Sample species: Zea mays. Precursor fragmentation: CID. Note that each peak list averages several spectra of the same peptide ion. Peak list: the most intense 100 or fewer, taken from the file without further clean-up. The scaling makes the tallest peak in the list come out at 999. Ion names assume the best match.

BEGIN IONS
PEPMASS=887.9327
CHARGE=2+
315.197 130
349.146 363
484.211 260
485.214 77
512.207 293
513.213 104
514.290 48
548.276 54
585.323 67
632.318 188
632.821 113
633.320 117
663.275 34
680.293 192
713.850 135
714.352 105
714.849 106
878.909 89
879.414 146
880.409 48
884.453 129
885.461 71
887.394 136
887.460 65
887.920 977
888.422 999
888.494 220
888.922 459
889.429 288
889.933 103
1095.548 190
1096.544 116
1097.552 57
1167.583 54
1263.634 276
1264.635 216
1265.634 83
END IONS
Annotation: precursor++ isotope = 888.422, precursor++ = 887.920, precursor++ 2nd isotope = 888.922, b_3 = 349.146, b_4 = 512.207, precursor++ 3rd isotope = 889.429, y_13 = 1263.634, a_4 = 484.211, y_13 isotope = 1264.635, b_6 = 680.293, y_11 = 1095.548, y_13++ = 632.318, precursor-NH3++ = 879.414, y_14++ = 713.850, y_3 = 315.197, y_9 = 884.453, y_13++ 2nd isotope = 633.320, y_11 isotope = 1096.544, y_13++ isotope = 632.821, y_14++ 2nd isotope = 714.849, y_14++ isotope = 714.352, b_4 isotope = 513.213, precursor-H2O++ = 878.909, y_13 2nd isotope = 1265.634, a_4 isotope = 485.214, y_9 isotope = 885.461, y_6 = 585.323, y_11 2nd isotope = 1097.552, y_11++ = 548.276, y_5 = 514.290, b_6-NH3 = 663.275
Potential peptides: {"YGQYPAPNPAMAAQPAK": 0.90}
Bond coverage: 7 of 16